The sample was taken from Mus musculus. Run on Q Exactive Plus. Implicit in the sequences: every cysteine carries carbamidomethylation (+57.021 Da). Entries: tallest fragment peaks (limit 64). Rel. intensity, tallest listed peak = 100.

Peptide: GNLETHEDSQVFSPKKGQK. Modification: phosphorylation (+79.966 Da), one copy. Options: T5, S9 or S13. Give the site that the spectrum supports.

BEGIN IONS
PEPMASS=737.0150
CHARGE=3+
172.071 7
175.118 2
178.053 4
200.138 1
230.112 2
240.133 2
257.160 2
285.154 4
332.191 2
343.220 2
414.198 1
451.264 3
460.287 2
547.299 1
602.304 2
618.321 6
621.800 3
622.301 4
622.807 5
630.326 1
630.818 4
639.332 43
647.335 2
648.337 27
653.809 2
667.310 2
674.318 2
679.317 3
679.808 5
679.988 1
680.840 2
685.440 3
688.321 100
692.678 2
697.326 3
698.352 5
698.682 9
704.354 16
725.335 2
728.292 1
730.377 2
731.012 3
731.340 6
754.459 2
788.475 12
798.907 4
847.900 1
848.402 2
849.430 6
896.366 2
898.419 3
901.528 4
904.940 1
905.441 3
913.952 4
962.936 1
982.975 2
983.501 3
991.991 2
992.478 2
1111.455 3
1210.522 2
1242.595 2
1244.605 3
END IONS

The modification is assigned to S13: GNLETHEDSQVFS[+79.9663]PKKGQK. Fits S13, not S9: b12++ at 679.317, b10 at 1111.455 and b11 at 1210.522. ion(s): b12++ at 679.317, b10 at 1111.455 and b11 at 1210.522 | fits: S13 | does not fit: T5.

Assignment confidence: high
Fragment annotation:
172.071	b2
257.160	a3
285.154	b3
332.191	y3
343.220	y6++
414.198	b4
451.264	y8-H3PO4++
460.287	y4
648.337	y11-H2O++
679.317	b12++
679.988	y17+++
685.440	y6
704.354	precursor-H3PO4+++
730.377	y13-H3PO4++
731.012	precursor-H2O+++
731.340	precursor-NH3+++
754.459	y7-H3PO4
798.907	y14-H3PO4++
847.900	y14++
848.402	y14++ isotope
849.430	y15-H3PO4++
896.366	b8
898.419	y15++
901.528	y8-H3PO4
913.952	y16-H3PO4++
962.936	y16++
982.975	b18-H3PO4++
1111.455	b10
1210.522	b11